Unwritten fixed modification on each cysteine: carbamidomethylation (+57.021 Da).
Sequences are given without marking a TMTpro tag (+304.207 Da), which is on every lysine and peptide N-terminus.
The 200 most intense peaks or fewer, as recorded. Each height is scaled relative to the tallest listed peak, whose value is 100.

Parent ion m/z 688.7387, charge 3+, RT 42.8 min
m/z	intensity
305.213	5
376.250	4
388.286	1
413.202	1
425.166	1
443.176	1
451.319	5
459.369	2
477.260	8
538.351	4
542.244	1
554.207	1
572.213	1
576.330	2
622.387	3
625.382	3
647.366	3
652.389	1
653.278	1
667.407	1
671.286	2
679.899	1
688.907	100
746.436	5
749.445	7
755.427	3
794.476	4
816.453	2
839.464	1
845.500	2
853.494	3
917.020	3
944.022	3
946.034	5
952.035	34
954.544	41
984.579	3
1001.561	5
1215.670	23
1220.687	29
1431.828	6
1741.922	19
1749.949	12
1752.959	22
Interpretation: GDVAVVRINSPNSK
Estimated confidence: almost certain, 99%
Close rivals: n/a
Calculated monoisotopic mass: 2063.1984 Da
Mass error: -2.0 ppm
Share of listed intensity explained: 13%
Cleavages seen: 9 of 13
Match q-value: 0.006
Source protein: Trifunctional enzyme subunit alpha, mitochondrial (HADHA, P40939)
Position in protein: 47-60
Protein's organism: Homo sapiens
Explained peaks: b(2) 477.260, y(4) 749.445, b(5) 746.436, y(1) 451.319, intact tag 305.213, y(12)²⁺ 794.476, y(2) 538.351, b(4) 647.366, b(7)-NH3 984.579, b(6) 845.500, b(3) 576.330, y(3) 652.389

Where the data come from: This sample is of Homo sapiens origin. The sample: run type: fraction series; extract: whole proteome (no phospho-enrichment); tmt channels: vehicle (DMSO) or ALK inhibitor (AL1), monoculture or coculture with fibroblasts, 4 replicates each; fraction: 17. Protease used: trypsin. What were the spectra measured on? Q Exactive.